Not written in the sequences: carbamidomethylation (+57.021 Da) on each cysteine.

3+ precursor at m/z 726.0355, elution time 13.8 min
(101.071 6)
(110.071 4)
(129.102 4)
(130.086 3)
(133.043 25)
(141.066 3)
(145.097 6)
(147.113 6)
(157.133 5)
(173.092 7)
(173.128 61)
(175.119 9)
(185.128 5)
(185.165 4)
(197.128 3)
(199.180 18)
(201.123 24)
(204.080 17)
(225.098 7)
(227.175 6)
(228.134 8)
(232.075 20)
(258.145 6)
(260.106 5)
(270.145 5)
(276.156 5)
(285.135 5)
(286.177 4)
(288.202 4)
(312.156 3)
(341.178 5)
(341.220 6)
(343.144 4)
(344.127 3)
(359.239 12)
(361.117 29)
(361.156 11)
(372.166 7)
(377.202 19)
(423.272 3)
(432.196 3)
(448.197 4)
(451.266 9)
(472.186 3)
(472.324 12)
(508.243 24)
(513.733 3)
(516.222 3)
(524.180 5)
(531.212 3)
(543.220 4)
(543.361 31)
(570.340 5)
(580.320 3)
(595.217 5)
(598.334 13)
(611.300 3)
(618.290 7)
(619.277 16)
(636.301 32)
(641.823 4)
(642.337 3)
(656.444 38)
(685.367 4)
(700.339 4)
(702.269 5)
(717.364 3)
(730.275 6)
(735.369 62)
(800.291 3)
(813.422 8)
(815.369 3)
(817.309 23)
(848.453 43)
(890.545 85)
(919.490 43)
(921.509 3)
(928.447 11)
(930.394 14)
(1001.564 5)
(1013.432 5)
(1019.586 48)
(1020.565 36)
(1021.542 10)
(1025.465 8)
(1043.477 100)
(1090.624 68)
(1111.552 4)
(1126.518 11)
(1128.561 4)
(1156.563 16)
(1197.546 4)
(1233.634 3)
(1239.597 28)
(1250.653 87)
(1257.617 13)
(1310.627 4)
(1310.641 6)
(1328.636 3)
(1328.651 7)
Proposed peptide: IISHFSQDDLTALVQMTEK
Posterior probability: 0.99
Not ruled out: none close
Theoretical neutral mass: 2175.0882 Da
Explained intensity: 41%
Bond coverage: 16 of 18
Stretches of unproven order: S3-H4
Assignments: [(101.071, "immonium Q"), (110.071, "immonium H"), (129.102, "y1-H2O"), (130.086, "y1-NH3"), (147.113, "y1"), (199.180, "a2"), (227.175, "b2"), (258.145, "y2-H2O"), (276.156, "y2"), (286.177, "int LTA"), (341.220, "int LVQ"), (343.144, "int QMT-H2O"), (361.156, "int QMT"), (372.166, "int SHF"), (377.202, "y3"), (423.272, "a4"), (451.266, "b4"), (508.243, "y4"), (513.733, "b9-NH3++"), (570.340, "a5"), (580.320, "b5-H2O"), (598.334, "b5"), (618.290, "y5-H2O"), (619.277, "y5-NH3"), (636.301, "y5"), (685.367, "b6"), (717.364, "y6-H2O"), (735.369, "y6"), (813.422, "b7"), (848.453, "y7"), (919.490, "y8"), (928.447, "b8"), (1025.465, "b9-H2O"), (1043.477, "b9"), (1128.561, "a10"), (1156.563, "b10"), (1239.597, "b11-H2O"), (1257.617, "b11"), (1310.641, "b12-H2O"), (1328.651, "b12")]

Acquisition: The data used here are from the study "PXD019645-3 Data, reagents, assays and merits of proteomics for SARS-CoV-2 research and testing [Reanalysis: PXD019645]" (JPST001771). Recorded for this sample: material: cells. The enzyme used for digestion was trypsin. Spectra from Orbitrap Fusion Lumos.